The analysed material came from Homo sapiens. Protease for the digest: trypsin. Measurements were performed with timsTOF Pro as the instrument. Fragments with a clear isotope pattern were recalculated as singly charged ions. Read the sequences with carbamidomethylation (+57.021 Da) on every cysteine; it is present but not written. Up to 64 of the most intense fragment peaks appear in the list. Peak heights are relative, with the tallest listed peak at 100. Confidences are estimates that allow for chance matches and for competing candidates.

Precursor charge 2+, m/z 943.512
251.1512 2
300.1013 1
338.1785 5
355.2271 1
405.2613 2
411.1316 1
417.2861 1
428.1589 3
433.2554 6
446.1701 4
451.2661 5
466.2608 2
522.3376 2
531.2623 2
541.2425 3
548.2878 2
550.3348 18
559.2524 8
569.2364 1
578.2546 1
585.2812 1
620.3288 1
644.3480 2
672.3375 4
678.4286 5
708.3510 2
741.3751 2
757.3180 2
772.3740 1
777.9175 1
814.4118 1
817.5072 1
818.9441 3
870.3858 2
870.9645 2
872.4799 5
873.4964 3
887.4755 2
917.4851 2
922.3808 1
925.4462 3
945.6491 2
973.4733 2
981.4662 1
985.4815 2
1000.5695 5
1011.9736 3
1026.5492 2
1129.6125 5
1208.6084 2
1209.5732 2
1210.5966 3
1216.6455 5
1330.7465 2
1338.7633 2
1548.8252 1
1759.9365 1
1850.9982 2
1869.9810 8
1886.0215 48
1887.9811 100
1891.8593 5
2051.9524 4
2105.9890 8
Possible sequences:
* LHSLVKPSVDYVCQLK (confident)
Modified residues: only the fixed ones | Chemical formula: C85H140N22O24S | Calculated monoisotopic mass: 1885.0132 Da | Cleavages seen: 8 of 15 | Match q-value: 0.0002 | Source protein: Glutathione S-transferase LANCL1 (LANCL1, O43813) | Protein's organism: Homo sapiens | Stretches of unproven order: L1-H2, P7-V9, D10-Y11, C13-K16
Peak annotations: b2 251.1512 | b3 338.1785 | b4-H2O 433.2554 | b4 451.2661 | a5 522.3376 | y4-NH3 531.2623 | y4 548.2878 | b5 550.3348 | b11^2+ 620.3288 | b6 678.4286 | b13-NH3^2+ 741.3751 | y7 925.4462 | y10 1208.6084 | b12 1338.7633 | y13 1548.8252 | prec 1886.0215